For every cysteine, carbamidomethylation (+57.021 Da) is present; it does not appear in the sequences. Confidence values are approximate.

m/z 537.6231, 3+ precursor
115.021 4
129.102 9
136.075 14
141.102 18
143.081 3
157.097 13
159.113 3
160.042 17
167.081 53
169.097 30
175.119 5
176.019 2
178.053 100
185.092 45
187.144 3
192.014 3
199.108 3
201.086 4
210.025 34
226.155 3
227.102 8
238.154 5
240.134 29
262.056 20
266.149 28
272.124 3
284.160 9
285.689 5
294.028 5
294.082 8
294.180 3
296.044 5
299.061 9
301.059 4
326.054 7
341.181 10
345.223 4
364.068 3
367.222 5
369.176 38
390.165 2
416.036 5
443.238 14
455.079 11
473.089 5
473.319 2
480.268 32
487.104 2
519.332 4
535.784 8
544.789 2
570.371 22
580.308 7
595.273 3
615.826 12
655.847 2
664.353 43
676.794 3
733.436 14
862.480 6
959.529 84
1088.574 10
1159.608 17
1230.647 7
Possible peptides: {"PSVPAAEPEYPKGIR": 0.99}
Calculated mass: 1609.8464 Da; Backbone bonds with an ion: 12 of 14; Measured neutral mass: 1609.847 Da; Specificity: one end was not made by the enzyme
Ion assignments: 175.119 (y(1)), 345.223 (y(3)), 473.319 (y(4)), 570.371 (y(5)), 285.689 (y(5)++), 733.436 (y(6)), 367.222 (y(6)++), 862.480 (y(7)), 959.529 (y(8)), 480.268 (y(8)++), 1088.574 (y(9)), 544.789 (y(9)++), 1159.608 (y(10)), 580.308 (y(10)++), 1230.647 (y(11)), 615.826 (y(11)++), 664.353 (y(12)++), 443.238 (y(12)+++), 185.092 (b(2)), 284.160 (b(3)), 535.784 (y(9)-H2O++), 167.081 (b(2)-H2O), 266.149 (b(3)-H2O), 157.097 (a(2)), 141.102 (internal PA-CO), 143.081 (internal AA), 169.097 (internal PA), 199.108 (internal EP-CO), 201.086 (internal AE), 226.155 (internal PK), 227.102 (internal EP), 240.134 (internal PAA), 272.124 (internal AAE), 369.176 (internal PAAE), 390.165 (internal PEY), 595.273 (internal PAAEPE), 136.075 (Imm-Y)

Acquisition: The study covers Homo sapiens and Mus musculus. The peptides come from proteins digested with trypsin. Instrument = Q Exactive.